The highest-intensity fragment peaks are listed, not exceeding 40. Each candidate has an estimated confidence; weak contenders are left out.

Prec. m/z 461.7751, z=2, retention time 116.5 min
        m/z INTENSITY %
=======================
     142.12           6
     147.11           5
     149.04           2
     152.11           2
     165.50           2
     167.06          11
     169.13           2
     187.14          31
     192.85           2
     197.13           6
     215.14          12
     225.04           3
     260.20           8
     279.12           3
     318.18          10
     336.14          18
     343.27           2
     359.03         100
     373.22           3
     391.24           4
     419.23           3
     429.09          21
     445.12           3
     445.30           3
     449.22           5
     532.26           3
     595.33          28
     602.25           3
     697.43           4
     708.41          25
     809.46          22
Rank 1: ITIGFMLK
Confidence in the match: 99%
Chemical formula: C44H75N9O10S
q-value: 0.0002
Protein: MFS transporter (B9G79_08365, A0A1Z3N804)
Residues: 274-281
Residues whose order the peaks leave open: G4-F5
Peak labels: [(187.14, "a(2)"), (595.33, "y(5)"), (708.41, "y(6)"), (809.46, "y(7)"), (336.14, "internal-GFM"), (215.14, "b(2)"), (318.18, "internal-IGF"), (260.20, "y(2)"), (197.13, "b(2)-18"), (449.22, "internal-IGFM"), (147.11, "y(1)"), (391.24, "y(3)"), (373.22, "y(3)-18"), (419.23, "internal-TIGF")]

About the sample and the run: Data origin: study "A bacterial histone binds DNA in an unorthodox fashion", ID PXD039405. Sample details: organism: Bdellovibrio bacteriovorus; material: cells; extract: whole cell extract; method: Q Exactive, HCD, 120 min gradient. Digestion of the proteins employed trypsin. The fragments were produced by HCD.